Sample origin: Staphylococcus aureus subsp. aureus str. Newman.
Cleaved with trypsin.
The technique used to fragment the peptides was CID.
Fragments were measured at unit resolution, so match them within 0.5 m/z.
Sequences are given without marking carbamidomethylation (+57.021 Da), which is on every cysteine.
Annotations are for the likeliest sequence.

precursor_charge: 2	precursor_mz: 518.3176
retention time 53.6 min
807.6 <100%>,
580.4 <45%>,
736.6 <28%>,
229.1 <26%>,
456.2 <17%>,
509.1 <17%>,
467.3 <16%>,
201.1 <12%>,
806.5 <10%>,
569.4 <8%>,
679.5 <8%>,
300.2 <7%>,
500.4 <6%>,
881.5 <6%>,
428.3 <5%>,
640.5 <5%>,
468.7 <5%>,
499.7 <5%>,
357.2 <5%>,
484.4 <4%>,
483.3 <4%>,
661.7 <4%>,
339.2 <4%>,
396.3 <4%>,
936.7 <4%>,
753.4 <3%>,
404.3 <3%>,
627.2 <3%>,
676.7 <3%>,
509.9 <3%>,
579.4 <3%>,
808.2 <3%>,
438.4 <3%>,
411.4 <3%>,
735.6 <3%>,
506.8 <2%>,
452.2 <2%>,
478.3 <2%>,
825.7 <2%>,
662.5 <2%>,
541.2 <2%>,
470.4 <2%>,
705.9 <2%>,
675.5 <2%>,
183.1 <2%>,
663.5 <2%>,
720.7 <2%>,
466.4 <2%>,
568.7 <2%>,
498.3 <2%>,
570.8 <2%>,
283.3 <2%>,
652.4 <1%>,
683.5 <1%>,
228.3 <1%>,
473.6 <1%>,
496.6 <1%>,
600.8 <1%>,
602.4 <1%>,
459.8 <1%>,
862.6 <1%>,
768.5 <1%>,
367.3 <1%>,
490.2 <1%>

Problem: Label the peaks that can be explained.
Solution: a2+ = 201.1; b2+ = 229.1; b3+ = 300.2; b4-H2O+ = 339.2; b4+ = 357.2; y3+ = 396.3; y8++ = 404.3; a5+ = 428.3; b5-H2O+ = 438.4; b5+ = 456.2; y4+ = 467.3; parent-H2O++ = 509.1; b6+ = 569.4; y5+ = 580.4; b7+ = 640.5; y6+ = 679.5; b8-H2O+ = 735.6; y7+ = 736.6; b8+ = 753.4; y8+ = 807.6; b9+ = 881.5; y9+ = 936.7

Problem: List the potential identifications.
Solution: VEAGVIAIQK[+8.0142]
Match probability: 99%

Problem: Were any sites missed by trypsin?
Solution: No site was missed.